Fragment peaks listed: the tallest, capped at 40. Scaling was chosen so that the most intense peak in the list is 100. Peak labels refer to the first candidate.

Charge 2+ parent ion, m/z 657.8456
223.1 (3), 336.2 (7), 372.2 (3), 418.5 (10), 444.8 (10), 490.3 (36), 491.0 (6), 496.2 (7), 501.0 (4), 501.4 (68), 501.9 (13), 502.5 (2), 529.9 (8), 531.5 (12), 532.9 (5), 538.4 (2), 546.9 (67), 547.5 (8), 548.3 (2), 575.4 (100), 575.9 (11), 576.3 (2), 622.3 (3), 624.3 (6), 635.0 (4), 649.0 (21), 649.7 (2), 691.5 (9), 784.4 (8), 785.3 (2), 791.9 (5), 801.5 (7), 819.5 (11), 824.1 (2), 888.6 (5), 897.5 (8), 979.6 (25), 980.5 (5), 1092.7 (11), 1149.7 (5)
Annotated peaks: 223.1 = y2; 336.2 = y3; 496.2 = y4; 624.3 = y5; 784.4 = y6; 897.5 = y7; 418.5 = b1; 531.5 = b2; 691.5 = b3; 819.5 = b4; 979.6 = b5; 1092.7 = b6; 1149.7 = b7; 801.5 = b4-H2O; 649.0 = precursor-H2O^2+; 785.3 = y6 isotope; 980.5 = b5 isotope
Top hit: (+304.21)-LLC(+57.02)QC(+57.02)LGF
Confidence: near certain, 99%
Explained intensity: 30% | Cleavages seen: 7 of 7 | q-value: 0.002 | Precursor neutral mass: 1313.677 Da | Order not fixed by the main ion series: none

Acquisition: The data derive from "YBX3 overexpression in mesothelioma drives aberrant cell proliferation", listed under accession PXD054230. Organism: Homo sapiens. OOPS (AGPC phase partition) interfaces and inputs solubilised in RapiGest, reduced, alkylated, trypsin digested, TMTpro labelled, high-pH reverse-phase fractionated; nano-LC C18 on Orbitrap Eclipse, DDA with TMT MS2/MS3. Conditions of this sample: material: cultured cells; extract: OOPS interface (RNA-bound proteins); mixed conditions: mesothelioma patient-derived cell lines 7T, 8T, 13T and healthy primary control cells. Enzymatic digestion was performed using trypsin. Frag. method: CID. Fragments were measured at unit resolution, so match them within 0.5 m/z.